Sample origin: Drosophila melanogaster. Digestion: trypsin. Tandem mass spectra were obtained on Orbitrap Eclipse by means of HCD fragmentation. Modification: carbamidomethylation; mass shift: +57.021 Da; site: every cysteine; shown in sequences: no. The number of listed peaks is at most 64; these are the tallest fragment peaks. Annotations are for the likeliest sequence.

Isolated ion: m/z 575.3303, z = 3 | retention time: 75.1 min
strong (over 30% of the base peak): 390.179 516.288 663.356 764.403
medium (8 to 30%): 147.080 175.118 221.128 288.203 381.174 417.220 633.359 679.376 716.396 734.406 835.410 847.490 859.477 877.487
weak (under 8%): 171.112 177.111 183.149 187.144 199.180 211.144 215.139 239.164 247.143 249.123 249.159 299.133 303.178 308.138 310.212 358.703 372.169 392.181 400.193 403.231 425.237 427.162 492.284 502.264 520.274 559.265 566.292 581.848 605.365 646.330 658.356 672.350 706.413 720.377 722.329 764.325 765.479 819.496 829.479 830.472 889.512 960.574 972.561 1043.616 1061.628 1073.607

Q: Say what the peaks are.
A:
764.403: y6
663.356: y5
516.288: y4
847.490: b7
734.406: b6
417.220: y3
716.396: b6-H2O
877.487: y7
633.359: b5
221.128: int TF-CO
175.118: y1
859.477: y7-H2O
829.479: b7-H2O
960.574: b8
215.139: int LT
1043.616: b9-H2O
520.274: b4
819.496: a7
972.561: y8-H2O
605.365: a5
249.123: int TF
502.264: b4-H2O
392.181: int YDL
706.413: a6
303.178: y2
1073.607: y9-H2O
400.193: y3-NH3
187.144: int LT-CO
358.703: b6-H2O²⁺
646.330: y5-NH3
830.472: b7-NH3
1061.628: b9
247.143: int FV
492.284: a4

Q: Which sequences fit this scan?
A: KYDLLTLLTFVNQR [very high, 99%]
Further peaks fit a co-eluting peptide: IPWFQYPIIYDIR (3+, m/z 575.31): b2 211.144, y2 288.203, y3 403.231, y4 566.292, b5 672.350, y5 679.376, b6 835.410, y7 889.512